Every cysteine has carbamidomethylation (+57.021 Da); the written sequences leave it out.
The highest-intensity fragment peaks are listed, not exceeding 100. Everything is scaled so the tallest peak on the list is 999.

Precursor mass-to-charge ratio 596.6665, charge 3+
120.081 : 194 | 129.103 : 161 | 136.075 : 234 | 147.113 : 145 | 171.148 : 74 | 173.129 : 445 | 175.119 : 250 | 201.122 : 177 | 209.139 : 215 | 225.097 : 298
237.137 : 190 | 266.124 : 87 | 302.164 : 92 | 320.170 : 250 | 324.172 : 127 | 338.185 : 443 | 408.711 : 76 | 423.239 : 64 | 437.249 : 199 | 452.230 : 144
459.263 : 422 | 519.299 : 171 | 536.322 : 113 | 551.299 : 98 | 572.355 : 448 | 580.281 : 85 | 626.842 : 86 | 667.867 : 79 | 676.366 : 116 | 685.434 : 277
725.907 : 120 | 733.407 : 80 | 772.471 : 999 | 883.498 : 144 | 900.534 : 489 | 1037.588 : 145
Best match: LSHVVSQHQSLLGNIR
ID confidence: near certain, 99%
Lower-ranked matches: none found
Chemical formula: C77H130N26O23
Termini: one end was not made by the enzyme
Residues the ladder does not order: L1-S2, S6-Q7, G13-I15
What each peak is: {"772.471": "y7", "900.534": "y8", "572.355": "y5", "173.129": "a2", "338.185": "b3", "459.263": "y4", "225.097": "int SH", "685.434": "y6", "320.170": "b3-H2O", "175.119": "y1", "209.139": "int HV-CO", "437.249": "b4", "237.137": "int HV", "201.122": "b2", "519.299": "y9++", "1037.588": "y9", "883.498": "y8-NH3", "725.907": "y13++", "676.366": "y12++", "536.322": "b5", "266.124": "int QH", "626.842": "y11++", "733.407": "b7-H2O", "667.867": "y12-NH3++", "423.239": "int SHVV"}

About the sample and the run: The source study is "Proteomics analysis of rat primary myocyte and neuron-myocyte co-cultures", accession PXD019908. The sample material stems from Rattus norvegicus. Protease: trypsin. Acquisition instrument: Q Exactive.